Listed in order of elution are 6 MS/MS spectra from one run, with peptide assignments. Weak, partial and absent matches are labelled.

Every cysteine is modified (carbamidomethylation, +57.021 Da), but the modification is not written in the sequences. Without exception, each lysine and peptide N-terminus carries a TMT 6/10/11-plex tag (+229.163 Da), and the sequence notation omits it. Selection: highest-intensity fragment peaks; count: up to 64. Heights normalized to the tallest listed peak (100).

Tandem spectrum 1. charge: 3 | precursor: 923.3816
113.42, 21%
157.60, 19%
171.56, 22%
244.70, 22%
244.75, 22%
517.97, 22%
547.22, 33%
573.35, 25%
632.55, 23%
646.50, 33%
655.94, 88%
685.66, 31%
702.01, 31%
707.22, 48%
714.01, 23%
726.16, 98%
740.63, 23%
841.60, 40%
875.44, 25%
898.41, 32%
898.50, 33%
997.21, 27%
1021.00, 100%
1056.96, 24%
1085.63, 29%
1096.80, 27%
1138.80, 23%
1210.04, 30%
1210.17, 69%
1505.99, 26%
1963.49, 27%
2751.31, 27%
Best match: no reliable match

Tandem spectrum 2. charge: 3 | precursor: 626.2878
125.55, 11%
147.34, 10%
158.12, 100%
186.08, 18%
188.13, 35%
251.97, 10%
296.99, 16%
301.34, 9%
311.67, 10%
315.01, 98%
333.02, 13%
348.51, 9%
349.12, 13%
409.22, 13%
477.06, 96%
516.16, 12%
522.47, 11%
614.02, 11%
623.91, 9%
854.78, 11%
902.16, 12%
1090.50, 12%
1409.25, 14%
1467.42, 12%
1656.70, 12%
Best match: none found

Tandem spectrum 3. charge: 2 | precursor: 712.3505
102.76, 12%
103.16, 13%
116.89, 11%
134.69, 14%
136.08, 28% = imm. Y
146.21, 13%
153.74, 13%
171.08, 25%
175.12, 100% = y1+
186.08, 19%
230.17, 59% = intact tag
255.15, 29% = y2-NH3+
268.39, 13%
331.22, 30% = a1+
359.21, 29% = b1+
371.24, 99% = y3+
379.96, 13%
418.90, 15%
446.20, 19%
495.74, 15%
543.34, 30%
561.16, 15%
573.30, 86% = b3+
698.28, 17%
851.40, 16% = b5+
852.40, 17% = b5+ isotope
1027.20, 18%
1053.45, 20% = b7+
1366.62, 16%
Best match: EVDYDSDVPR (0.98)
Formula: C58[13C]4H95N14[15N]O23
Share of listed intensity explained: 64%
Bond coverage: 5 of 9

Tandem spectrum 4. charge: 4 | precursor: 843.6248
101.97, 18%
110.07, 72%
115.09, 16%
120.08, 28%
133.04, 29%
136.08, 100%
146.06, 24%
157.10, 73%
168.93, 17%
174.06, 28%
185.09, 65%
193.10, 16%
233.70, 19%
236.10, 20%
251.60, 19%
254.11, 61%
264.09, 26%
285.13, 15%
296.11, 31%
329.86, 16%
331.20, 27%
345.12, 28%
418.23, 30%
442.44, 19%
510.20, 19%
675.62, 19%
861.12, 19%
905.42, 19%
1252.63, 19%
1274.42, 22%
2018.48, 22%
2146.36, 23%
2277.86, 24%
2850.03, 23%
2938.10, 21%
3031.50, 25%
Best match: none found

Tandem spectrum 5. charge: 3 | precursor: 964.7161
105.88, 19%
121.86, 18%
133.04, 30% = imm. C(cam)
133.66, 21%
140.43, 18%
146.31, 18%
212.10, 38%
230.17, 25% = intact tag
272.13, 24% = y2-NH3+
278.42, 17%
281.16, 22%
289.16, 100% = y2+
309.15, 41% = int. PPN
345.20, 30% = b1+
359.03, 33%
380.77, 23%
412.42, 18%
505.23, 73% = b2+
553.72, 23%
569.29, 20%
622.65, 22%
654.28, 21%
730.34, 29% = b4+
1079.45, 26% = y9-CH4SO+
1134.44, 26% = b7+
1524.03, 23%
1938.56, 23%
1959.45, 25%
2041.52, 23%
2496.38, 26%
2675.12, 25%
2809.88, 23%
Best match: DCPQECDCPPNFPTAM(+15.99)YCDNR (0.90)
Formula: C114[13C]4H175N32[15N]O42S5
Share of listed intensity explained: 45%
Bond coverage: 5 of 20

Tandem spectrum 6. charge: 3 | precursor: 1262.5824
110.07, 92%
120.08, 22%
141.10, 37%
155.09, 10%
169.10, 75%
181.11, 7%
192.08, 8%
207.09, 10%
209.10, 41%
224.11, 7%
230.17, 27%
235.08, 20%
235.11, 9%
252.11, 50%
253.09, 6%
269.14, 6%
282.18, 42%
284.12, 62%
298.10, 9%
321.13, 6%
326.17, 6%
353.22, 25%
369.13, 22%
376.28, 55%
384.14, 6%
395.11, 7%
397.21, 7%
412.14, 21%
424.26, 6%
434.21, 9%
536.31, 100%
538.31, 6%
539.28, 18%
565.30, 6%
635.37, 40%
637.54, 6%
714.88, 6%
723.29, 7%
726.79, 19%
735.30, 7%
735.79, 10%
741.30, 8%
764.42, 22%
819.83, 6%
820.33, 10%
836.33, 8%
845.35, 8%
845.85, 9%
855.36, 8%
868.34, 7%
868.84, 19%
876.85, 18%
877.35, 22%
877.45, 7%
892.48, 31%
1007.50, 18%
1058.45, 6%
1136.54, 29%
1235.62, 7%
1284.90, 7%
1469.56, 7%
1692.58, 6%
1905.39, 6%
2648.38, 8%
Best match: none found

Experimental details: This sample is of Mus musculus origin. Sample details: strain: C57BL/6 background; material: tibialis anterior muscle; health: mixed: healthy and Duchenne muscular dystrophy models; multiplexed genotypes: wild type, mdx, mdx52 (3 mice each); fraction: IEF fraction 04. Digested with trypsin. Instrument: Q Exactive; fragmentation: HCD.